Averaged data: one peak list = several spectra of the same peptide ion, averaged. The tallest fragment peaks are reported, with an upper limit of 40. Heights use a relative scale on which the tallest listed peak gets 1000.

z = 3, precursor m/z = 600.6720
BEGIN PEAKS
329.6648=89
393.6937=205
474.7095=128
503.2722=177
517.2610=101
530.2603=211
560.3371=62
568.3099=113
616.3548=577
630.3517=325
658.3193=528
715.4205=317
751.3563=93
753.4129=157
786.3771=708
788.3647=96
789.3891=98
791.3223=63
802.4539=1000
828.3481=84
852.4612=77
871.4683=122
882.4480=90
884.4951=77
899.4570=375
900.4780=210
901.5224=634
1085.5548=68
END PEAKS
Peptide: RPEFQQIVSVLENLK (high)
Modified residues: none
Formula: C81H134N22O24
Calculated monoisotopic mass: 1798.9941 Da
Share of listed intensity explained: 80%
Bonds covered: 8 of 14
Fragment annotation:
b(5)++ 329.66
b(6)++ 393.69
y(4) 503.27
int. FQQI 517.26
b(4) 530.26
y(5) 616.35
b(5) 658.32
y(6) 715.42
b(6) 786.38
y(7) 802.45
a(7) 871.47
y(8)-NH3 884.50
b(7) 899.46
prec++ 900.48
y(8) 901.52
b(9) 1085.55

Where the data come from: Taxon: Zea mays. Method used for fragmentation: CID.